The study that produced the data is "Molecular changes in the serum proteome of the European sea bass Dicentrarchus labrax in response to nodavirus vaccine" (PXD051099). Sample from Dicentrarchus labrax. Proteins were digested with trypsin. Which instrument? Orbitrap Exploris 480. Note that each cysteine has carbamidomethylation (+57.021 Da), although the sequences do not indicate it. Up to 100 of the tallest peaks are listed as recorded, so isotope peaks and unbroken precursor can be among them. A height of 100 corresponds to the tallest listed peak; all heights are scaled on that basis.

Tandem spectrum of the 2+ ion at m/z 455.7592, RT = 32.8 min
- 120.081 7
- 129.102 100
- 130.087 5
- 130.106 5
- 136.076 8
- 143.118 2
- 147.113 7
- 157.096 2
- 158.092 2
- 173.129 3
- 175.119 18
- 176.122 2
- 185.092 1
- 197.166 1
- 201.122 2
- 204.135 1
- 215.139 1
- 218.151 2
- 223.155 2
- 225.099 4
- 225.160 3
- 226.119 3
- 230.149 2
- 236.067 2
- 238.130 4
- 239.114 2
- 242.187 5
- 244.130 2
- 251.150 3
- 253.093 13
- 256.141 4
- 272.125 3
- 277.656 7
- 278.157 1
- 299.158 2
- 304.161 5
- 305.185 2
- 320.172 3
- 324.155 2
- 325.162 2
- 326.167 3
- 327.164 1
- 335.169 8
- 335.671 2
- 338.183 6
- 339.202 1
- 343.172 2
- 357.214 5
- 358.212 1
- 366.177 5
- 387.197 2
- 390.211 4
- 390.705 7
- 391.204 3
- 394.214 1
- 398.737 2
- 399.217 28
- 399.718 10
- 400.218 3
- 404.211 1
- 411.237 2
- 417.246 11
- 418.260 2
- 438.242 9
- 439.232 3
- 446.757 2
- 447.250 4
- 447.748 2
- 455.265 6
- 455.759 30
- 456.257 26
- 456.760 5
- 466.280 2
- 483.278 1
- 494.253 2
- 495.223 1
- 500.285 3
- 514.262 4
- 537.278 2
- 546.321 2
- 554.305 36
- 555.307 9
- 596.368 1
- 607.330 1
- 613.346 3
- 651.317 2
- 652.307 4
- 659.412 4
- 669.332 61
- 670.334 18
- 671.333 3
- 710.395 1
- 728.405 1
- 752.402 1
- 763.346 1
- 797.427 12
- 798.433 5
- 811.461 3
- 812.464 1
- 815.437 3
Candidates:
1. LKDIHER (prob. 60%)
Annotation:
158.092	y1-NH3
175.119	y1
176.122	y1 iso1
223.155	int IH-CO
225.160	b2-NH3
242.187	b2
244.130	int KD
251.150	int IH
277.656	y4²⁺
278.157	y4²⁺ iso1
304.161	y2
326.167	y5-H2O²⁺
335.169	y5²⁺
335.671	y5²⁺ iso1
339.202	b3-H2O
357.214	b3
366.177	int DIH
390.211	y6-H2O²⁺
390.705	y6-NH3²⁺
391.204	y6-NH3²⁺ iso1
399.217	y6²⁺
399.718	y6²⁺ iso1
400.218	y6²⁺ iso2
446.757	parent-H2O²⁺
447.250	parent-NH3²⁺
447.748	parent-NH3²⁺ iso1
455.759	parent²⁺
456.257	parent²⁺ iso1
456.760	parent²⁺ iso2
495.223	int DIHE
537.278	y4-NH3
554.305	y4
555.307	y4 iso1
651.317	y5-H2O
652.307	y5-NH3
669.332	y5
670.334	y5 iso1
671.333	y5 iso2
797.427	y6
798.433	y6 iso1